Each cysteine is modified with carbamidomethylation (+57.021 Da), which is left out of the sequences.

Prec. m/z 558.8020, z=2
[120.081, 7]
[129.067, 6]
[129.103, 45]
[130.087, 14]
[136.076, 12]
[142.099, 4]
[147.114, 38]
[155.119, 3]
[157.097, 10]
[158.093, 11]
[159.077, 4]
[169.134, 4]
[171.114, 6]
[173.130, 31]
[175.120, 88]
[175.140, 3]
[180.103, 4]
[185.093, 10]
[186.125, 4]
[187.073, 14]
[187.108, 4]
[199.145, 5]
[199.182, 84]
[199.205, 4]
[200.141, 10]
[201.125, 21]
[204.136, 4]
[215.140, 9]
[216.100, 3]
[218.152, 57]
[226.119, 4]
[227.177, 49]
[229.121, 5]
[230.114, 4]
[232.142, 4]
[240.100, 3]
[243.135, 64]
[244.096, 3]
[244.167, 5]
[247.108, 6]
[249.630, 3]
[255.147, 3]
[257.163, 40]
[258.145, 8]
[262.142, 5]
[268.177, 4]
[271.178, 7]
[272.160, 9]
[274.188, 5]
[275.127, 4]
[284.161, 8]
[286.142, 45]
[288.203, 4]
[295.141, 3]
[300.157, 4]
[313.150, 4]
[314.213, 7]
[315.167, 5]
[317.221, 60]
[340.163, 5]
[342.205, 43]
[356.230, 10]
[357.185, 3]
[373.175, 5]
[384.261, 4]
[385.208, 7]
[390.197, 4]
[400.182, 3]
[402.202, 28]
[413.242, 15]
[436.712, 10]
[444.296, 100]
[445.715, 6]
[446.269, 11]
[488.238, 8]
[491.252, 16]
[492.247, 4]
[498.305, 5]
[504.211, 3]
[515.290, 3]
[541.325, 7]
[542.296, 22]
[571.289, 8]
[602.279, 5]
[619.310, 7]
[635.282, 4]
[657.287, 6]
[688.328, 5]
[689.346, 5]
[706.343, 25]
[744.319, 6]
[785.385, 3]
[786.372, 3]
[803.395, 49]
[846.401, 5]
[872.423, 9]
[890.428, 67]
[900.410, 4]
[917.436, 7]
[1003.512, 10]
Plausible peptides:
  ILSPSQTQDK (very strong)
Modified residues: none
Error: +6.4 ppm
Backbone bonds with an ion: 9 of 9
Peaks accounted for: 199.182 a2, 890.428 y8, 227.177 b2, 803.395 y7, 129.103 y1-H2O, 147.114 y1, 402.202 y7++, 706.343 y6, 491.252 y4, 130.087 y1-NH3, 1003.512 y9, 436.712 y8-H2O++, 872.423 y8-H2O, 385.208 internal-LSPS, 314.213 b3, 619.310 y5, 445.715 y8++, 657.287 internal-PSQTQD, 602.279 y5-NH3, 688.328 y6-H2O, 373.175 y3-NH3, 262.142 y2, 390.197 y3, 785.385 y7-H2O, 786.372 y7-NH3

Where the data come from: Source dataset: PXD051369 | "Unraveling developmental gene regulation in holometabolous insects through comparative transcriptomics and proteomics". Taxonomy: Bombyx mori. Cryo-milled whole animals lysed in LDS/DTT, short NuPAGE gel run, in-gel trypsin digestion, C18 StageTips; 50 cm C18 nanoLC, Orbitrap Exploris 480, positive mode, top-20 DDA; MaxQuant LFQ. Digestion enzyme: trypsin. The peptide ions were fragmented by HCD; the mass spectrometer was Orbitrap Exploris 480.